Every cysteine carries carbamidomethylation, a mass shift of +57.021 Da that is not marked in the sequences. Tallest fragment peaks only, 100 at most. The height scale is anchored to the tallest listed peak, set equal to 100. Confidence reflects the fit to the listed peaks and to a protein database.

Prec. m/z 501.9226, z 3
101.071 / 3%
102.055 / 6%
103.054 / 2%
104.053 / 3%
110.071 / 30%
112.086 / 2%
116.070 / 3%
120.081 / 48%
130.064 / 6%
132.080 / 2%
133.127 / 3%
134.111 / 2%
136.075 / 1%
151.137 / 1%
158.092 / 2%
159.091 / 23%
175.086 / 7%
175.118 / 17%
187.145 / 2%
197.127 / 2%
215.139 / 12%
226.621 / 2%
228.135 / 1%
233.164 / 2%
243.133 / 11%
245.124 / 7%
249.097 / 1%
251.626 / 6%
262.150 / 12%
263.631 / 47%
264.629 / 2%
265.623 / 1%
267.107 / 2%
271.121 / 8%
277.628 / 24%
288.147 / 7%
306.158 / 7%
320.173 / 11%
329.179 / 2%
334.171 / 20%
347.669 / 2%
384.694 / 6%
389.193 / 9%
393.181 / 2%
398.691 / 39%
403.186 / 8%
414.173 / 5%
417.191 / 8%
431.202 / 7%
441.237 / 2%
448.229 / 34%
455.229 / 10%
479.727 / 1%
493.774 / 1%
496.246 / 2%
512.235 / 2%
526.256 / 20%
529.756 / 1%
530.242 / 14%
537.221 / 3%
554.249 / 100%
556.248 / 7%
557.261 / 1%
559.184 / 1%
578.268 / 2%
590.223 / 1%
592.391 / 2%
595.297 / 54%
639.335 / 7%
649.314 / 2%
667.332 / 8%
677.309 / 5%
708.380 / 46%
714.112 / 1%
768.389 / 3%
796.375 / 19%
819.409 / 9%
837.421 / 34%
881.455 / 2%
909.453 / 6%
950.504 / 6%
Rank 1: MREHLELFWSR (prob. 90%)
Mass error: +0.5 ppm | Measured neutral mass: 1502.746 Da | Residues whose order the peaks leave open: M1-R2
Annotation:
y1 175.118
y2 262.150
y3 448.229
y4 595.297
y5 708.380
y6 837.421
y7 950.504
b2 288.147
b3 417.191
b4 554.249
b4^2 277.628
b5 667.332
b5^2 334.171
b6 796.375
b6^2 398.691
b7 909.453
b7^2 455.229
y1-NH3 158.092
y2-NH3 245.124
y3-NH3 431.202
y4-NH3 578.268
y6-H2O 819.409
b2-NH3 271.121
b4-NH3 537.221
a3 389.193
a4 526.256
a5 639.335
prec-NH3^3 496.246
int. LE-CO 215.139
int. LE 243.133
int. EH-H2O 249.097
int. EH 267.107
imm. E 102.055
imm. M 104.053
imm. H 110.071
imm. R-NH3 112.086
imm. F 120.081
imm. W 159.091

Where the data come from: The sample was obtained from Homo sapiens. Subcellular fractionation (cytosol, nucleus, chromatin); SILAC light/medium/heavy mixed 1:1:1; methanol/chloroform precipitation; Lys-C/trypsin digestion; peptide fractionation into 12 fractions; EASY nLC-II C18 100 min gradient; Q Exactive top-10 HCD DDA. Conditions of this sample: material: cultured cells; method: SILAC triplex (light, medium, heavy), Q Exactive HCD DDA; mixed cell types: embryonic stem cells, embryonic stem cell-derived MSC, bone marrow-derived MSC; extract: cytosolic protein fraction; fraction: 8. Peptides were generated by digestion with trypsin. Precursor fragmentation: HCD.